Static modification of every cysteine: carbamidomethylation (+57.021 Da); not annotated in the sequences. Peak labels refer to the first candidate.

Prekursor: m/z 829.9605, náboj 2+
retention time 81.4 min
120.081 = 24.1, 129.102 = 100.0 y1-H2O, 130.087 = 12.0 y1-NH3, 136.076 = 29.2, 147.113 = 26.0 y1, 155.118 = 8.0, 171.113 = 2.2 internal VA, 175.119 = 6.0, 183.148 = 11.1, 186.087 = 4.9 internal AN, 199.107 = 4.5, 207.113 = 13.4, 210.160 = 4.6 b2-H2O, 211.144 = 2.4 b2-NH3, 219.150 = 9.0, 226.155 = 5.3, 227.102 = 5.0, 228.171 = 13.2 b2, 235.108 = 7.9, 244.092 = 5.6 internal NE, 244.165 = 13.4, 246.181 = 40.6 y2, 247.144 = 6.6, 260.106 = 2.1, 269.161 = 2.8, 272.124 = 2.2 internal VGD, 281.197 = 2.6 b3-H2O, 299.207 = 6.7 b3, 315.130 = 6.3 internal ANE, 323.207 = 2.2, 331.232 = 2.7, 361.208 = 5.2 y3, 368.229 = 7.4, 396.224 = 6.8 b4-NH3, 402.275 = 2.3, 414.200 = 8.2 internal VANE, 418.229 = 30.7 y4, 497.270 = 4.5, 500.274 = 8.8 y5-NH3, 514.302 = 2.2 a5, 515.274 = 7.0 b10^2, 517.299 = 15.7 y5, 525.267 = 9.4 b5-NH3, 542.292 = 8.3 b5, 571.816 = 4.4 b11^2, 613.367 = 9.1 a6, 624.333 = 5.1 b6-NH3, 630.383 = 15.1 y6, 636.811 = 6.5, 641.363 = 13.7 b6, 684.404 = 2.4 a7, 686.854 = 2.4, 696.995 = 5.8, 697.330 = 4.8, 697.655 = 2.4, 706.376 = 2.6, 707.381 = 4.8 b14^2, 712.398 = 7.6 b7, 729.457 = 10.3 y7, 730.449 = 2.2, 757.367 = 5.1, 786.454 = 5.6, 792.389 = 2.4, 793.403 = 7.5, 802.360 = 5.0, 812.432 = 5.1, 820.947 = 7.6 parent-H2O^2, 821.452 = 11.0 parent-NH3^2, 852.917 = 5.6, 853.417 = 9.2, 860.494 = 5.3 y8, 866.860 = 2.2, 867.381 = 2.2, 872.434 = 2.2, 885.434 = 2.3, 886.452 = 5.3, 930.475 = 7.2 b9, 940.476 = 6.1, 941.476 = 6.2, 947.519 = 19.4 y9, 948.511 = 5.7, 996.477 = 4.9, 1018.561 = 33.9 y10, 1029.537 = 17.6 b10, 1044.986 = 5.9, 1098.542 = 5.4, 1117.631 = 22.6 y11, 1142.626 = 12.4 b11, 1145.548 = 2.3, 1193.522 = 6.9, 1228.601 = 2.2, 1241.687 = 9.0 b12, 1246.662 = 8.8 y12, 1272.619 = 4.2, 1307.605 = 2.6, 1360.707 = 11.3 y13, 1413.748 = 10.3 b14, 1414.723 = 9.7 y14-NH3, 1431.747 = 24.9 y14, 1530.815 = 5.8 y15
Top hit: KVANEVASMVLVGDVK
Estimated probability: 99%
Close rivals: none found
Chemical formula: C72H127N19O23S; Calculated mass: 1657.9073 Da; Precursor mass error: -0.5 ppm; Share of listed intensity explained: 67%; Species: Nematostella vectensis

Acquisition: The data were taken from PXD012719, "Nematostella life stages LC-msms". Species sampled: Nematostella vectensis. The digesting enzyme was trypsin. The instrument was Q Exactive, and the fragmentation method was HCD.